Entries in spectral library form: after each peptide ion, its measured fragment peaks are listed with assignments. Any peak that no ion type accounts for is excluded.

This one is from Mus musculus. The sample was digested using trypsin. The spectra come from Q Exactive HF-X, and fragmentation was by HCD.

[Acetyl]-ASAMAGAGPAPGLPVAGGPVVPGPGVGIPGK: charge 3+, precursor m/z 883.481
183.077 8 b2-H2O
186.124 2 y2-H2O
197.129 12 int PV
204.134 10 y2
226.119 10 int AGP
254.114 39 b3-H2O
268.166 14 int PGL
272.124 88 b3
301.187 73 y3
323.171 5 int GPAP
325.187 5 int PVAG
403.165 62 b4
474.202 39 b5
531.223 52 b6
602.260 20 b7
659.281 11 b8
724.437 8 y8
777.954 6 y18²⁺
781.462 5 y9
878.510 100 y10
911.542 10 y21²⁺
977.575 11 y11
995.571 5 y23²⁺
1173.703 12 y13
1230.725 6 y14
1287.745 11 y15
1358.776 7 y16
1554.904 22 y18
1822.053 2 y21
Confidence in the match: 0.99

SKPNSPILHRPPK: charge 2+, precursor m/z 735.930
110.072 26 imm H
129.102 57 y1-H2O
130.086 5 y1-NH3
147.114 5 y1
212.103 16 int PN
216.134 12 b2
244.166 5 y2
299.134 19 int PNS
341.218 25 y3
497.318 15 y4
513.817 5 y9-H2O²⁺
522.819 8 y9²⁺
619.359 7 y11-H2O²⁺
628.366 100 y11²⁺
634.376 16 y5
860.557 5 y7
957.601 27 y8
1044.631 12 y9
1255.719 19 y11
Confidence in the match: 0.99

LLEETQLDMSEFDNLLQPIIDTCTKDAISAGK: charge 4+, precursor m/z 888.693
263.104 6 int FD
275.172 6 y3
339.204 5 int LQP
341.220 6 int NLL
343.162 11 int DNL
356.219 7 b3
362.205 16 y4
377.145 7 int FDN
456.246 5 int DNLL
458.226 4 int TQLD
479.181 4 int SEFD
485.262 8 b4
490.233 4 int FDNL
546.334 6 y6
547.782 4 y11²⁺
568.303 6 b5-H2O
661.358 7 y7
661.838 15 y13²⁺
696.358 7 b6-H2O
697.348 6 b6-NH3
714.371 23 b6
766.906 100 y15²⁺
821.929 25 y16-H2O²⁺
822.425 54 y16-NH3²⁺
942.480 21 b8
993.509 10 y10
1058.547 9 y20²⁺
1073.518 13 b9
1094.552 16 y11
1123.580 6 y21-NH3²⁺
1142.557 7 b10-H2O
1209.582 28 y12
1271.598 7 b11-H2O
1289.613 8 b11
1322.671 22 y13
1435.758 6 y14
1437.701 3 b25-NH3²⁺
1532.806 51 y15
1643.821 5 y16-NH3
1660.860 5 y16
Confidence in the match: 0.99

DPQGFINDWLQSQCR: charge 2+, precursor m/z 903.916
159.092 34 imm W
175.120 48 y1
185.092 43 a2
213.087 29 b2
226.119 56 int PQ
283.141 17 int PQG
323.134 22 b3-H2O
341.145 27 b3
398.167 57 b4
406.186 10 y3
430.209 12 int PQGF
493.220 53 y4
517.240 35 a5
545.234 55 b5
621.273 46 y5
658.318 22 b6
734.362 39 y6
789.376 11 y13-NH3²⁺
846.414 11 y14²⁺
920.442 61 y7
1035.472 40 y8
1149.510 100 y9
1262.595 74 y10
1409.667 32 y11
1466.691 82 y12
1594.729 10 y13
Confidence in the match: 0.99

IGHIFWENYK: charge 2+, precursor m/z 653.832
110.072 23 imm H
120.081 100 imm F
129.102 20 y1-H2O
136.076 34 imm Y
308.172 14 b3
310.176 3 y2
424.219 2 y3
553.259 2 y4
568.780 3 y8²⁺
739.338 2 y5
886.408 6 y6
Confidence in the match: 0.99